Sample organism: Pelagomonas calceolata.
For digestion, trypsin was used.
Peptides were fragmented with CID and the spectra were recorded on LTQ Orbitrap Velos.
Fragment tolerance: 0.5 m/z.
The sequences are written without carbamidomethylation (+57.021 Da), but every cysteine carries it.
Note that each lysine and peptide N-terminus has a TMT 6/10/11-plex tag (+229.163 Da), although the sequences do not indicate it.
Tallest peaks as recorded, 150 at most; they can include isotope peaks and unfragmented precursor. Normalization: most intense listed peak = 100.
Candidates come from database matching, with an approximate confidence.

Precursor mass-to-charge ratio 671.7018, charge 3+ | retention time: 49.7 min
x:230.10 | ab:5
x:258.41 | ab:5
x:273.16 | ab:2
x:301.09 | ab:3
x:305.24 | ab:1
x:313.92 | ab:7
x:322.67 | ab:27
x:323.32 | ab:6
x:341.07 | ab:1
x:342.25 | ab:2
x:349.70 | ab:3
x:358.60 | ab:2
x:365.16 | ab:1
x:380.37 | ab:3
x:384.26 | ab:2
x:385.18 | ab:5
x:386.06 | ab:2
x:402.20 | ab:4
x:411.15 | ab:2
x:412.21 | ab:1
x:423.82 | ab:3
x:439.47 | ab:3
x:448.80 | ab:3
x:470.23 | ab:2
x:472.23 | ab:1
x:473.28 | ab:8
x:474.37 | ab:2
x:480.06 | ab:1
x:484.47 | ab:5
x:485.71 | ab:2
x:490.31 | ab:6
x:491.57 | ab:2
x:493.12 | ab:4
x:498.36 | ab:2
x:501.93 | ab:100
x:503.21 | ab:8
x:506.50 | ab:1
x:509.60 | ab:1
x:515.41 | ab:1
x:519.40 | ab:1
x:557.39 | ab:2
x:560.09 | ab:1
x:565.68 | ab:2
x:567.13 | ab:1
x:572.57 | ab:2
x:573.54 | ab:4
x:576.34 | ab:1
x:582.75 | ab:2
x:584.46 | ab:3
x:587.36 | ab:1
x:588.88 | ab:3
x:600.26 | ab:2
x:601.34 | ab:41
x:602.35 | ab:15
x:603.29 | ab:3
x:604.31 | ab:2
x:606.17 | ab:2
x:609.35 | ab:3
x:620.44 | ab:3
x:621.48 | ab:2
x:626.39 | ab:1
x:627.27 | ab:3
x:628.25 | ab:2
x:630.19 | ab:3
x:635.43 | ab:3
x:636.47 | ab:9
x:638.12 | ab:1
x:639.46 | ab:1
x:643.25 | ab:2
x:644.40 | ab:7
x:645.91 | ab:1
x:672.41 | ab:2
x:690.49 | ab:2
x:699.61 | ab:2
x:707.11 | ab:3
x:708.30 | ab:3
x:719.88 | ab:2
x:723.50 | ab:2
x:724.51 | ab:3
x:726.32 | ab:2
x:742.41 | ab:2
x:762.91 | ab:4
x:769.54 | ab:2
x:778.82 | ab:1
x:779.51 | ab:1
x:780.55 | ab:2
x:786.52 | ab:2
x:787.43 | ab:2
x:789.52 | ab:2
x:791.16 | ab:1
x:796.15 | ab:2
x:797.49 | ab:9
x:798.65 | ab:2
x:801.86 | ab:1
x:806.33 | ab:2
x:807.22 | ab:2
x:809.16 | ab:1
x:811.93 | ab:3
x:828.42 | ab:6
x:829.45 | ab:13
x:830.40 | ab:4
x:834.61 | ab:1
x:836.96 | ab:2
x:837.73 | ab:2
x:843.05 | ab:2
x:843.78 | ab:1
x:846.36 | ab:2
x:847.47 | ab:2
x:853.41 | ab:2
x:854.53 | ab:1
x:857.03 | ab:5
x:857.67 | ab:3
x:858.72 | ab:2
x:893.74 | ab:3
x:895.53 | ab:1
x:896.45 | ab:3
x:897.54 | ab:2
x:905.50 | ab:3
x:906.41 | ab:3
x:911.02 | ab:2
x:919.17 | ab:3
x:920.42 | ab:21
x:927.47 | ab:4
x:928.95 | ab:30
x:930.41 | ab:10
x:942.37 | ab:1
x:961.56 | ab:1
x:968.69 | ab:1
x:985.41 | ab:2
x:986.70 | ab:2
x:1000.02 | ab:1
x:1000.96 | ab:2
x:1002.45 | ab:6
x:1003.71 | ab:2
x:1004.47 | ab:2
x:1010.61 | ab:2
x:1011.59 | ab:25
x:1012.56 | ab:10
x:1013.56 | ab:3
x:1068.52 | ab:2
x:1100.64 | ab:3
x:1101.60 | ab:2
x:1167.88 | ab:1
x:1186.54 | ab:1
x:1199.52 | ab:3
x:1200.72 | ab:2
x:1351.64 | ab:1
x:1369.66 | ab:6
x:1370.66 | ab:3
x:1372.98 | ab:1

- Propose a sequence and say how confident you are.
  ATAQPVVDGVSDELARR
Match confidence: 0.99

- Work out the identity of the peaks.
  {"322.67": "y5²⁺", "501.93": "y9²⁺", "601.34": "b4", "602.35": "b4+i", "644.40": "y5", "797.49": "b6", "798.65": "b6+i", "828.42": "y7-H2O", "829.45": "y7-NH3", "830.40": "y7-NH3+i", "846.36": "y7", "857.03": "y16²⁺", "896.45": "b7", "897.54": "b7+i", "920.42": "b16²⁺", "1002.45": "y9", "1011.59": "b8", "1012.56": "b8+i", "1369.66": "b12", "1370.66": "b12+i"}

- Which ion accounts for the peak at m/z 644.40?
  What appears at m/z 644.40 is y5, namely the last 5 residues (ELARR), charge 1+.